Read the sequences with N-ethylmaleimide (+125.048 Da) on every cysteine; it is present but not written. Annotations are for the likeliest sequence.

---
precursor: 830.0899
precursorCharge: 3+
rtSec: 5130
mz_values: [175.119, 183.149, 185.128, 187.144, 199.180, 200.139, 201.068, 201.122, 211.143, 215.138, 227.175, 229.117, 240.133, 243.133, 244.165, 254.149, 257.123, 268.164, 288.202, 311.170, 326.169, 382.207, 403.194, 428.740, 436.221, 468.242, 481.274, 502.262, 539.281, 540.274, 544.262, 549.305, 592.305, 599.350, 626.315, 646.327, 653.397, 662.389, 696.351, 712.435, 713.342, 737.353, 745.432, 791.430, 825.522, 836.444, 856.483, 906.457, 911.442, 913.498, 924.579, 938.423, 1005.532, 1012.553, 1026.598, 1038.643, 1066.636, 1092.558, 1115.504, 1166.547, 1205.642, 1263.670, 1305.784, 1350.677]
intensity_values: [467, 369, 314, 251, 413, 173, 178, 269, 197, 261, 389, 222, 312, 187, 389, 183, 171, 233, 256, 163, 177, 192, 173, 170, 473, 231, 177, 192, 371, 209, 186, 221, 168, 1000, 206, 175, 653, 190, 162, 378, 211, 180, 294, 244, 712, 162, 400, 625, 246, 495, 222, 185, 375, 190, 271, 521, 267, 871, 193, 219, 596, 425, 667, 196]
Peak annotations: 436.221 [y4]; 549.305 [y5 +I]; 662.389 [y6 +L]; 791.430 [y7 +E]; 906.457 [y8 +D]; 1005.532 [y9 +V]; 1092.558 [y10 +S]; 1205.642 [y11 +I]; 229.117 [b2 +LD]; 326.169 [b3 +P]; 468.242 [b5 +AA]; 539.281 [b6 +A]; 626.315 [b7 +S]; 713.342 [b8 +S]; 911.442 [b10 +PT]; 201.122 [a2]; 240.133 [int. PAA]; 311.170 [int. PAAA]
Best candidate: LDPAAASSPTGESVISVDELISAMK (0.99)
Molecular formula: C106H178N26O40S
Monoisotopic mass: 2487.2414 Da
Share of listed intensity explained: 30%
Cleavages seen: 15 of 24
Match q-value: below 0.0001
Order taken from the database: L1-D2, P9-T10, G11-V14, S22-K25
Looks chimeric with: ILEPGLNVLIPVLDR (2+), giving 175.119 [y1]; 227.175 [b2]; 599.350 [y5]; 712.435 [y6]; 825.522 [y7]; 924.579 [y8]; 1305.784 [y12]

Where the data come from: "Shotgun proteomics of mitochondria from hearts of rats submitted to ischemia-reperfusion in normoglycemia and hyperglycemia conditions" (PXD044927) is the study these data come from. The sample material stems from Rattus norvegicus. The sample: material: cardiac mitochondria; treatment: ex vivo ischemia-reperfusion; medium: hyperglycemic Krebs-Henseleit buffer. Protease for the digest: trypsin. Source instrument: Q Exactive HF.